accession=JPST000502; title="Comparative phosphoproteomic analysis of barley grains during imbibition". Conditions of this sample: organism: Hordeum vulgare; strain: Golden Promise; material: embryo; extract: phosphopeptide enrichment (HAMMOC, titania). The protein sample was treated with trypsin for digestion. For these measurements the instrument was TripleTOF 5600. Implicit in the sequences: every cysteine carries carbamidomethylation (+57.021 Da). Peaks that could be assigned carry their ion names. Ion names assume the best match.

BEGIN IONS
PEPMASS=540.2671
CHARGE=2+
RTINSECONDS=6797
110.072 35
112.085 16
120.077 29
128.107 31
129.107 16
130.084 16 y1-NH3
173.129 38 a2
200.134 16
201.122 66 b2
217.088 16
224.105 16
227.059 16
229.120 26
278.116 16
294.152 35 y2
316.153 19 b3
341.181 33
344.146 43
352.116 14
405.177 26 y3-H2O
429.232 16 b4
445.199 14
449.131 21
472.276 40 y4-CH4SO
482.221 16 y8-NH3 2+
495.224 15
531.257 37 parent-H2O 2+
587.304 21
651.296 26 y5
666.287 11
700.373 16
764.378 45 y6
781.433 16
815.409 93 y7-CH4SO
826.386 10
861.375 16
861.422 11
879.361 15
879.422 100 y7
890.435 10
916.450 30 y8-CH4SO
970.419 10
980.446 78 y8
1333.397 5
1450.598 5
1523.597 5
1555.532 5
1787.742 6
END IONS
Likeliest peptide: VTDLDLEM(ox)K
Est. probability: 98%
Could also be: none in contention
PTMs: oxidation on M8; Elemental formula: C45H78N10O18S; Explained intensity: 56%; Backbone bonds with an ion: 5 of 8; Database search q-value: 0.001; Stretches of unproven order: D5-E7, M8-K9